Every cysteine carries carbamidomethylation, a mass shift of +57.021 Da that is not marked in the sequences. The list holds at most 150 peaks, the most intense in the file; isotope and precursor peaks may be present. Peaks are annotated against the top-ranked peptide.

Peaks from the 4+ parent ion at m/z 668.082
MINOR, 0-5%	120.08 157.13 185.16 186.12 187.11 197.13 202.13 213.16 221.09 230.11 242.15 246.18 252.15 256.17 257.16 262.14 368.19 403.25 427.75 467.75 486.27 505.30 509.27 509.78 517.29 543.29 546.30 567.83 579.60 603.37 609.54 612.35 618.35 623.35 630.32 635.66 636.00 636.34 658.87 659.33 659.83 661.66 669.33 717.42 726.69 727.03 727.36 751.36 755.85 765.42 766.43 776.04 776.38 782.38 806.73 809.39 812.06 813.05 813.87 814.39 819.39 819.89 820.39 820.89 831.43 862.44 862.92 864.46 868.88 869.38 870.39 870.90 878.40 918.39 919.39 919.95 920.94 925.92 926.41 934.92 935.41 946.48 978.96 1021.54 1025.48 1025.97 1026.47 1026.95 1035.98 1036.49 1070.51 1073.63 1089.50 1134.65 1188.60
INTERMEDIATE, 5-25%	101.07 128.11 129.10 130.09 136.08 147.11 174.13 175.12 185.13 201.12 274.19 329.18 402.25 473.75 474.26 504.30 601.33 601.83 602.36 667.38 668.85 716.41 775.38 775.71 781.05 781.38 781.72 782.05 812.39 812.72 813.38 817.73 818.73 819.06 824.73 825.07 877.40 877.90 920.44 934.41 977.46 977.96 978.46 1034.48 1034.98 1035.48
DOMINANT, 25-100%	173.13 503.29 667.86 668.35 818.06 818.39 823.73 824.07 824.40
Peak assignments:
- y1 +R, 175.12
- y2 +V, 274.19
- y3 +Q, 402.25
- y4 +T, 503.29
- y4++, 252.15
- y5 +V, 602.36
- y6 +N, 716.41
- y7 +D, 831.43
- y16+++, 635.66
- y19+++ +SGE, 726.69
- y20+++ +Y, 781.05
- y21+++ +Q, 823.73
- b2 +SI, 201.12
- b3 +Q, 329.18
- b15++, 862.44
- b16++ +D, 919.95
- b17++ +D, 977.46
- b18++ +N, 1034.48
- y2-NH3, 257.16
- y4-NH3, 486.27
- b18-H2O++, 1025.48
- b18-NH3++, 1025.97
- a2, 173.13
- int. TQ, 230.11
- int. IQ, 242.15
- Q immonium, 101.07
- F immonium, 120.08
- Y immonium, 136.08
- a2 M+1, 174.13
- b2 M+1, 202.13
- y3 M+1, 403.25
- y4 M+1, 504.30
- y4 M+2, 505.30
- y5 M+1, 603.37
- y6 M+1, 717.42
- y19+++ M+1, 727.03
- y19+++ M+2, 727.36
- y20+++ M+1, 781.38
- y20+++ M+2, 781.72
- y20+++ M+3, 782.05
- y21+++ M+1, 824.07
- y21+++ M+2, 824.40
- y21+++ M+3, 824.73
- b16++ M+1, 920.44
- b16++ M+2, 920.94
- b17++ M+1, 977.96
- b17++ M+2, 978.46
- b17++ M+3, 978.96
- b18-NH3++ M+1, 1026.47
- b18++ M+1, 1034.98
- b18++ M+2, 1035.48
- b18++ M+3, 1035.98
Proposed sequence: SIQYSGEVRRFNTANDDNVTQVR
Posterior probability: 0.99
Modifications: none
Matched intensity: 57%
Bond coverage: 12 of 22
Protein match: Catalase (CAT, P04040)
Order not fixed by the main ion series: S1-I2, S5-E7, V8-N15

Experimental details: This sample is of Homo sapiens origin. Sample conditions: method: Q Exactive, LC-MS/MS. Which fragmentation method? HCD.